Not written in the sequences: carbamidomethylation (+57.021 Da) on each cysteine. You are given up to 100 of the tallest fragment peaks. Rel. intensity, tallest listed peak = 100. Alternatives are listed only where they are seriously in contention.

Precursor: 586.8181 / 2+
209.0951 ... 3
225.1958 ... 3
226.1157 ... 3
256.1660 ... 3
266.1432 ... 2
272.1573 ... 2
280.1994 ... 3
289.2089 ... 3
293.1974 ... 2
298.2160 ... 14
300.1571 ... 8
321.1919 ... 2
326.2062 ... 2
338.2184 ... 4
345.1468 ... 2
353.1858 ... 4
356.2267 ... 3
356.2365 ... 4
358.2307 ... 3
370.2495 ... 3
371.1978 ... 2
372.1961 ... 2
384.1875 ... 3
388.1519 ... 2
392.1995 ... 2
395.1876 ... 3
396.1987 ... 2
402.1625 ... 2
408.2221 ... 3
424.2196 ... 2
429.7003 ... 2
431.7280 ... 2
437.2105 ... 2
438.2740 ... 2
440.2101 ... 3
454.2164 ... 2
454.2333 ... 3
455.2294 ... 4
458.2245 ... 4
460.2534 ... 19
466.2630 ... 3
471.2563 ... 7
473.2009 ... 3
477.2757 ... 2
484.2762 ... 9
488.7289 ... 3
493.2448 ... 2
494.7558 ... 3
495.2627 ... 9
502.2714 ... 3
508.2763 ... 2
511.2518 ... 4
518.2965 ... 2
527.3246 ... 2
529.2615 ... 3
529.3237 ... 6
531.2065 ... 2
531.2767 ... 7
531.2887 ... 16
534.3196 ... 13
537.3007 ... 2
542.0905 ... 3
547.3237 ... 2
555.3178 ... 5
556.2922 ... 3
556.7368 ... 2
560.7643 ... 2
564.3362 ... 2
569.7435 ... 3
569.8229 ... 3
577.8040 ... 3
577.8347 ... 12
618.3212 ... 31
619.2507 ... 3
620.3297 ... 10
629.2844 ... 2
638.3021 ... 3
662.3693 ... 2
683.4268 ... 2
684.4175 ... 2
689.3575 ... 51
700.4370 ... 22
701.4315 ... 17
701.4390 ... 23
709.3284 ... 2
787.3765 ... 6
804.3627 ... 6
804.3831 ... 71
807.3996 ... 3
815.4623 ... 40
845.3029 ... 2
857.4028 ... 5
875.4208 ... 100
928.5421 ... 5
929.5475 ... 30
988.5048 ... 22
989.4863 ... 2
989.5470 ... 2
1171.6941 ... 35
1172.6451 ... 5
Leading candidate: ALLADASAGVER - 99%
Theoretical neutral mass: 1171.6197 Da | Precursor error: +1.7 ppm | Cleavages seen: 7 of 11 | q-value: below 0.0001 | Protein: Biopolymer transport protein ExbB (exbB, Q57BL1) | Location: 274-285 | Organism: Brucella abortus | Order not shown by the fragments: A1-L2, G9-R12
Annotated peaks: y4 (460.2534), y5 (531.2887), y6 (618.3212), y7 (689.3575), y8 (804.3831), y9 (875.4208), y10 (988.5048), y10 2+ (494.7558), b3 (298.2160), b5 (484.2762), b6 (555.3178), y9-H2O (857.4028), y9-NH3 2+ (429.7003), b3-H2O (280.1994), b5-H2O (466.2630), b6-H2O (537.3007), int. LAD (300.1571)
Likely co-fragmented peptide: NKIDPTLTLR [z=2] - b3 (356.2267), b4 (471.2563), y6 (700.4370), y7 (815.4623), y8 (928.5421)

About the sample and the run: organism=Brucella abortus. Sample conditions: material: cell lysate; extract: Strep-tag affinity pull-down of MpcA (MagStrep XT beads). The proteins were cleaved with trypsin. Mass spectrometer: timsTOF Pro.